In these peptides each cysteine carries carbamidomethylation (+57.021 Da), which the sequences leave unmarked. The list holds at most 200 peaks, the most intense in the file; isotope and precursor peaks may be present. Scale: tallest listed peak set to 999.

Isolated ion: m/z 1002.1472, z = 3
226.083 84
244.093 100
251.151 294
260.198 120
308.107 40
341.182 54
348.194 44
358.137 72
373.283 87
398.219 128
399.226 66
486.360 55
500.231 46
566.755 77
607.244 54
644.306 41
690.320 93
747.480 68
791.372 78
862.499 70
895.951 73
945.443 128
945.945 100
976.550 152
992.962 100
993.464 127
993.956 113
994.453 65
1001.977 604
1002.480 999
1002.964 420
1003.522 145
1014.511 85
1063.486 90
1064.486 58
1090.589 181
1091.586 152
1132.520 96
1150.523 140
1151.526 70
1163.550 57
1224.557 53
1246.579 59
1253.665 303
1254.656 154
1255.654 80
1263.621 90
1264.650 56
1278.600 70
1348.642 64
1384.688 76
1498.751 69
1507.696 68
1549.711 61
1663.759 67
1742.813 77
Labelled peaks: 226.083 -> int(NE-H2O), 244.093 -> int(NE), 251.151 -> b2, 260.198 -> y2, 358.137 -> int(NEN), 373.283 -> y3, 398.219 -> b3, 399.226 -> b3 iso1, 486.360 -> y4, 566.755 -> b10-H2O 2+, 690.320 -> b5, 747.480 -> y6, 791.372 -> b6, 862.499 -> y7, 976.550 -> y8, 1063.486 -> b9, 1064.486 -> b9 iso1, 1090.589 -> y9, 1091.586 -> y9 iso1, 1132.520 -> b10-H2O, 1150.523 -> b10, 1151.526 -> b10 iso1, 1246.579 -> b11-NH3, 1253.665 -> y10, 1263.621 -> b11, 1384.688 -> y11, 1498.751 -> y12
Proposed peptide: LHFYETTGNSLNENMYNNDFNLLLK
How sure: confident
Modifications: none | Elemental formula: C134H198N34O43S | Calculated monoisotopic mass: 3003.4073 Da | Share of listed intensity explained: 42% | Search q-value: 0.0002 | Neutral mass: 3003.420 Da

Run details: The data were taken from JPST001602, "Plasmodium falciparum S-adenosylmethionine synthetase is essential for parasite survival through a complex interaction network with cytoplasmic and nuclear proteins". Recorded for this sample: organism: Plasmodium falciparum; strain: NF54; extract: streptavidin pull-down of biotinylated proteins; method: nanoLC-MS/MS Orbitrap Exploris 480 DDA positive mode. The protein sample was treated with trypsin for digestion. How were the ions fragmented? By HCD.